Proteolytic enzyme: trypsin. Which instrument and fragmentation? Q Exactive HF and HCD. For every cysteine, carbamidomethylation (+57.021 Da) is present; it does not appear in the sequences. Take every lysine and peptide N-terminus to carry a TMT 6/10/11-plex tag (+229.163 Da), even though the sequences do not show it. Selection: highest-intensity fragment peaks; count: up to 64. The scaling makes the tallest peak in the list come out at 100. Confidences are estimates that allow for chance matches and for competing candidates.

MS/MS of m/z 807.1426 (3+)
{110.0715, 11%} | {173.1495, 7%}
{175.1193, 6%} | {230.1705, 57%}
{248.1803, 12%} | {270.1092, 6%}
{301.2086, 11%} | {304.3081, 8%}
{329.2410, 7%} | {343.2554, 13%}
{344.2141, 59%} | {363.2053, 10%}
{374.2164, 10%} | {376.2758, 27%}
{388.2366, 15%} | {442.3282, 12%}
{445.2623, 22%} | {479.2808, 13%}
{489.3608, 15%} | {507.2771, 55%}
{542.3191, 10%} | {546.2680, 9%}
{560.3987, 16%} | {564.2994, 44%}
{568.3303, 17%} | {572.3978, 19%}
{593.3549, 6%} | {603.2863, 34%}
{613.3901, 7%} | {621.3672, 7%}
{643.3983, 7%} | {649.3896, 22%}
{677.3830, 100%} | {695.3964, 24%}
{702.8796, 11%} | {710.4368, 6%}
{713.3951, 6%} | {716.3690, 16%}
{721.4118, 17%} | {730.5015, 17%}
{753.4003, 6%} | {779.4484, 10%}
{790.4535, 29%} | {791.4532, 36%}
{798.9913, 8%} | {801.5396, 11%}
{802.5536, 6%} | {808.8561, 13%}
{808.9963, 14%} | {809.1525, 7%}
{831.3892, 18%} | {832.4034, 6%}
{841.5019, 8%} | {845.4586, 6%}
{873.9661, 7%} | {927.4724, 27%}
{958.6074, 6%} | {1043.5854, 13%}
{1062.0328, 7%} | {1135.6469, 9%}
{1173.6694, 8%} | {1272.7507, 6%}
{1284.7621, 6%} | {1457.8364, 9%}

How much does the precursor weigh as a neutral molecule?
That works out to 2418.406 Da: (m/z − 1.00728) × 3.

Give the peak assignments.
m/z 376.2758: y1 +K
m/z 489.3608: y2 +L
m/z 560.3987: y3 +A
m/z 730.5015: y5 +GL
m/z 801.5396: y6 +A
m/z 1284.7621: y11
m/z 1135.6469: b7
m/z 568.3303: b7^2+
m/z 702.8796: b10^2+ +PGD
m/z 753.4003: b11^2+ +T
m/z 845.4586: b13^2+ +LA
m/z 873.9661: b14^2+ +G
m/z 110.0715: H immonium
m/z 230.1705: tag ion

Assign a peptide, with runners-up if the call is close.
RLEHQLEPGDTLAGLALK (high, 98%)

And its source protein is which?
LysM and putative peptidoglycan-binding domain-containing protein 1 (Lysmd1, Q5HZA4), residues 39 to 56.

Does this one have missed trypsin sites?
The chain stayed uncut after R1, which makes 1.